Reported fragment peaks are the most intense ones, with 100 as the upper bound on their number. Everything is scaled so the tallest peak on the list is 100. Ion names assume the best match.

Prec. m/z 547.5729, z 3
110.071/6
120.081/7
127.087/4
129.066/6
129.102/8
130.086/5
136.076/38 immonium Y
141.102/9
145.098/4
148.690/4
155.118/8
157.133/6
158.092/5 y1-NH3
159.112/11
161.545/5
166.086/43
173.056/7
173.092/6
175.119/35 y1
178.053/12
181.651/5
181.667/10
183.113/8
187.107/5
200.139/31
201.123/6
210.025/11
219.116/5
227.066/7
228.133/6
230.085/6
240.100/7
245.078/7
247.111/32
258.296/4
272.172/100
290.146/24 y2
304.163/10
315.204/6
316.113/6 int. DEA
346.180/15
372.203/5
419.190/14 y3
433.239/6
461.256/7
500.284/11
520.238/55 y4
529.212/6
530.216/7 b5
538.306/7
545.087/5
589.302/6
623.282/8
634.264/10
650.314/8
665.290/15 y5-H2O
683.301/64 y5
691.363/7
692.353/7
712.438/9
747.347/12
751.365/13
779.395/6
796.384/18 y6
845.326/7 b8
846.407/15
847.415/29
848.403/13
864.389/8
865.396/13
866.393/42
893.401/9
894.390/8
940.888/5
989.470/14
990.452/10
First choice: GSQQEDEALYTEDR
Reliability: 0.99
Alternative assignments: none in contention
Mods: none | Elemental formula: C66H101N19O30 | Precursor error: +0.4 ppm | Protein match: ESX-1 secretion-associated protein EspB (espB, P9WJD9) | Position in protein: 428-441 | Organism: Mycobacterium tuberculosis | Measured neutral mass: 1639.697 Da | Residues whose order the peaks leave open: G1-E5, D6-A8

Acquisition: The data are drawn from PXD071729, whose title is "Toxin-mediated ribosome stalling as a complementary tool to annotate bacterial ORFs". The analysed material came from Mycobacterium tuberculosis H37Rv. Digestion: trypsin. What were the spectra measured on? Orbitrap Eclipse.